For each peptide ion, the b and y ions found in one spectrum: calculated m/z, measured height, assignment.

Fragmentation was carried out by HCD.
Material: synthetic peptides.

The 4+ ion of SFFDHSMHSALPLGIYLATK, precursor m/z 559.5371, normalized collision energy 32
```
147.113 900 "y(1)"
235.108 500 "b(2)"
248.160 1999 "y(2)"
298.176 700 "y(5)++"
319.198 3100 "y(3)"
354.718 200 "y(6)++"
432.282 2700 "y(4)"
488.297 200 "y(9)++"
495.200 700 "b(8)++"
538.716 1899 "b(9)++"
574.235 7797 "b(10)++"
595.345 6601 "y(5)"
630.777 9999 "b(11)++"
634.262 200 "b(5)"
679.303 1200 "b(12)++"
708.429 600 "y(6)"
721.294 100 "b(6)"
735.845 500 "b(13)++"
764.356 2199 "b(14)++"
765.451 3701 "y(7)"
820.898 300 "b(15)++"
852.334 200 "b(7)"
878.535 300 "y(8)"
975.587 200 "y(9)"
989.393 200 "b(8)"
1147.463 500 "b(10)"
1260.547 1600 "b(11)"
```

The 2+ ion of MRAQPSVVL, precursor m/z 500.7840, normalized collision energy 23
```
132.102 1400 "y(1)"
231.170 3200 "y(2)"
336.168 400 "b(6)++"
385.703 2400 "b(7)++"
435.237 2800 "b(8)++"
487.245 1100 "b(4)"
514.324 600 "y(5)"
671.329 800 "b(6)"
770.398 9999 "b(7)"
869.466 3200 "b(8)"
```

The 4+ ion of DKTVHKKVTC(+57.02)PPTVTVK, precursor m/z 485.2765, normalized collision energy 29
```
147.113 2300 "y(1)"
244.129 900 "b(2)"
246.181 600 "y(2)"
291.156 800 "b(5)++"
322.703 800 "y(6)++"
345.177 400 "b(3)"
346.542 400 "b(9)+++"
347.229 1999 "y(3)"
355.203 300 "b(6)++"
371.229 9701 "y(7)++"
399.885 9301 "b(10)+++"
419.251 300 "b(7)++"
432.236 9398 "b(11)+++"
444.245 300 "b(4)"
446.297 2600 "y(4)"
451.244 200 "y(8)++"
464.587 1300 "b(12)+++"
498.270 1400 "b(13)+++"
519.309 800 "b(9)++"
547.345 4599 "y(5)"
564.975 400 "b(15)+++"
565.659 1200 "y(15)+++"
581.304 900 "b(5)"
599.324 9999 "b(10)++"
615.350 300 "y(11)++"
644.398 9501 "y(6)"
647.850 900 "b(11)++"
679.397 400 "y(12)++"
741.451 4599 "y(7)"
746.901 600 "b(13)++"
796.435 300 "b(14)++"
846.959 300 "b(15)++"
```